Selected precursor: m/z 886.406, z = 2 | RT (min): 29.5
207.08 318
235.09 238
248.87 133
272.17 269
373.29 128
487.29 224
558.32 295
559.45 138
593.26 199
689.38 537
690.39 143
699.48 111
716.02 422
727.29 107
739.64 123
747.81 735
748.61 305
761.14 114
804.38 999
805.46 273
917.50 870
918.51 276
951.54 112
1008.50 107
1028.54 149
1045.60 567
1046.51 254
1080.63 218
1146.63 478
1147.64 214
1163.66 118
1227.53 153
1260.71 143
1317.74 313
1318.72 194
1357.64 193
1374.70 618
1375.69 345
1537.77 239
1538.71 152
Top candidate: AYYGGNTQIDMANTPR
How sure: very strong, 99%
Mods: none
Elemental formula: C75H114N22O26S
Matched intensity: 77%
Bond coverage: 13 of 15
Observed mass: 1770.797 Da
Residues whose order the peaks leave open: A1-Y2, P15-R16
What each peak is: 207.08 is a2 | 235.09 is b2 | 272.17 is y2 | 373.29 is y3 | 487.29 is y4 | 558.32 is y5 | 559.45 is y5 isotope | 689.38 is y6 | 690.39 is y6 isotope | 699.48 is a7 | 727.29 is b7 | 804.38 is y7 | 805.46 is y7 isotope | 917.50 is y8 | 918.51 is y8 isotope | 951.54 is b9-NH3 | 1028.54 is y9-NH3 | 1045.60 is y9 | 1046.51 is y9 isotope | 1146.63 is y10 | 1147.64 is y10 isotope | 1260.71 is y11 | 1317.74 is y12 | 1318.72 is y12 isotope | 1357.64 is y13-NH3 | 1374.70 is y13 | 1375.69 is y13 isotope | 1537.77 is y14 | 1538.71 is y14 isotope

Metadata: Conditions of this sample: organism: enrichment culture (Acetobacterium wieringae and Comamonas sp.); material: cells; medium: H2/bicarbonate minimal medium; treatment: no isoprene; time: 10 days. Protease for the digest: trypsin. Instrument: Orbitrap Fusion Lumos (fragmentation by HCD). Fragment m/z values are accurate only to about 0.5.